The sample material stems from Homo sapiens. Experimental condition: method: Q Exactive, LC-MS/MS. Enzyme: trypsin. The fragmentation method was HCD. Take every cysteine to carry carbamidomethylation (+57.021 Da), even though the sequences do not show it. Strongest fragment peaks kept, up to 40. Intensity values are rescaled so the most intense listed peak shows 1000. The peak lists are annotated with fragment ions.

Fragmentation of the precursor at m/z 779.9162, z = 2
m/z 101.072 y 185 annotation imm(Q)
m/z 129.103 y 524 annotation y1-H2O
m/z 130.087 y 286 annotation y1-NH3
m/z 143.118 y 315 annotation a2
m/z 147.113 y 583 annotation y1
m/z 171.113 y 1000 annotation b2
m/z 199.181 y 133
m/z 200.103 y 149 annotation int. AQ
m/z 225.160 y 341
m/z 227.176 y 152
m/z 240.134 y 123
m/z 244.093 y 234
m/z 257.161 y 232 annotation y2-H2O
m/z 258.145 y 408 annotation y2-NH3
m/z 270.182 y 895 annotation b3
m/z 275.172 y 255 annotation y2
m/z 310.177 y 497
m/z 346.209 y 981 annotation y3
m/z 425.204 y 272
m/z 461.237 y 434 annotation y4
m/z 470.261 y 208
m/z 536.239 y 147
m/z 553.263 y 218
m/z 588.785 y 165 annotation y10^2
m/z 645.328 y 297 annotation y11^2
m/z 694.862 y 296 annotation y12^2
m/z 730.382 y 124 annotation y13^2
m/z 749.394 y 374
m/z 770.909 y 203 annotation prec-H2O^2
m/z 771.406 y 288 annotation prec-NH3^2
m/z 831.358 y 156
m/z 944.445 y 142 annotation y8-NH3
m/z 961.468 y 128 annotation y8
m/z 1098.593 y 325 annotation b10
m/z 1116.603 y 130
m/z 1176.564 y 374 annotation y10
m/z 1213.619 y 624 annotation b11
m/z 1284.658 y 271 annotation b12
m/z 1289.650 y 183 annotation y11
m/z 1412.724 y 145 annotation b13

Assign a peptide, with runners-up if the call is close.
VAVLSQNRTEN[Deamidated]AQK, 0.99

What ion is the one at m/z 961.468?
m/z 961.468 represents y8, namely the last 8 residues (NRTENAQK), charge 1+.

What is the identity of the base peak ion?
The signal at m/z 171.113 corresponds to b2, namely the first 2 residues (VA), charge 1+.